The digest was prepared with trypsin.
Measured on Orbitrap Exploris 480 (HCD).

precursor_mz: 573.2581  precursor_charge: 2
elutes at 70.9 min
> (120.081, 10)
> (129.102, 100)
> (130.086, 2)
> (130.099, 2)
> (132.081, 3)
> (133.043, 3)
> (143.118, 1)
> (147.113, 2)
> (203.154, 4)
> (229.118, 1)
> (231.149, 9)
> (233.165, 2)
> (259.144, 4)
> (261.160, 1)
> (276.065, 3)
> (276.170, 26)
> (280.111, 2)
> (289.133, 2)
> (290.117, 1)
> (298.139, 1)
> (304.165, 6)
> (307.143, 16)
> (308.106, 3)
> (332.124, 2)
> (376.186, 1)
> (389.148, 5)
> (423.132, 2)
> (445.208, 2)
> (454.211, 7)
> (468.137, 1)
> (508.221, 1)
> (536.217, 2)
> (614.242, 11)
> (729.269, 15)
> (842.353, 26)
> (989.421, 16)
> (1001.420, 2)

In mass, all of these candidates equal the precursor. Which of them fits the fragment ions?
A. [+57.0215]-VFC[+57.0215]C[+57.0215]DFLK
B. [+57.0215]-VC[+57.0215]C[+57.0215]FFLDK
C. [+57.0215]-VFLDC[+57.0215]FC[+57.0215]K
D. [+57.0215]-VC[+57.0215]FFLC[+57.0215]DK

Answer C: [+57.0215]-VFLDC[+57.0215]FC[+57.0215]K. Series b and y, matched ions: 4 for A, 2 for B, 8 for C and 2 for D.

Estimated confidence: 0.85
Ion assignments:
147.113 → y1
307.143 → y2
454.211 → y3
614.242 → y4
729.269 → y5
842.353 → y6
989.421 → y7
304.165 → b2
130.086 → y1-17
289.133 → y2-18
290.117 → y2-17
129.102 → a1
276.170 → a2
229.118 → LD internal
233.165 → FL-28 internal
261.160 → FL internal
276.065 → DC[+57.0215] internal
280.111 → C[+57.0215]F-28 internal
308.106 → C[+57.0215]F internal
376.186 → FLD internal
389.148 → LDC[+57.0215] internal
423.132 → DC[+57.0215]F internal
468.137 → C[+57.0215]FC[+57.0215] internal
536.217 → FLDC[+57.0215] internal
120.081 → F immonium
133.043 → C(cam) immonium